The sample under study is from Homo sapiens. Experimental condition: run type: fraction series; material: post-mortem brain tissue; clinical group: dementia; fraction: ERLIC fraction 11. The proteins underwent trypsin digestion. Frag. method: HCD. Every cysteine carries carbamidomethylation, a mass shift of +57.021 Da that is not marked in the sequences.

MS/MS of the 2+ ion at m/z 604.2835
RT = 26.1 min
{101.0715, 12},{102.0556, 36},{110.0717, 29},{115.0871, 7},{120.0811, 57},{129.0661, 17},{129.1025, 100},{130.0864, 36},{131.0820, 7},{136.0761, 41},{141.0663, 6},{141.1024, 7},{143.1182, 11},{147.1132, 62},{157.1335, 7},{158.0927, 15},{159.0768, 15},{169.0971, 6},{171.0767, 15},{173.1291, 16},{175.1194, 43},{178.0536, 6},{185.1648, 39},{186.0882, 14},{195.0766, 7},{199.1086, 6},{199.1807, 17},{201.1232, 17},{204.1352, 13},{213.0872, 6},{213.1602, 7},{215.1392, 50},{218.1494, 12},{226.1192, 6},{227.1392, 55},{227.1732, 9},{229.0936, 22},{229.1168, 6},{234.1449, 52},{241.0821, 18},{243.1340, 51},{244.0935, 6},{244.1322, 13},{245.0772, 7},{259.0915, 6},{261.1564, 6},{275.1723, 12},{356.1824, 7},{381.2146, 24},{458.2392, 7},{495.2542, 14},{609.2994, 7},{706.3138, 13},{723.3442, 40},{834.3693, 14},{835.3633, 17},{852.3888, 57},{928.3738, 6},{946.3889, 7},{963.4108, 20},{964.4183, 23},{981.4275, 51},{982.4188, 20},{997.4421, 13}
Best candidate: (ac)-AIEENNNFSK - toss-up; else (ac)-ALEENNNFSK - toss-up
Leucine and isoleucine cannot be told apart here.
Measured neutral mass: 1206.552 Da
Interpreted peaks for the leading candidate: y1 147.1132, y2 234.1449, y3 381.2146, y4 495.2542, y5 609.2994, y6 723.3442, y7 852.3888, y8 981.4275, b2 227.1392, b3 356.1824, y1-H2O 129.1025, y1-NH3 130.0864, y6-NH3 706.3138, y7-H2O 834.3693, y7-NH3 835.3633, y8-H2O 963.4108, int IE-CO 215.1392, int NN 229.0936, int EE-H2O 241.0821, int IE 243.1340, int EN 244.0935, int EE 259.0915, immonium E 102.0556, immonium F 120.0811, y8-H2O M+1 964.4183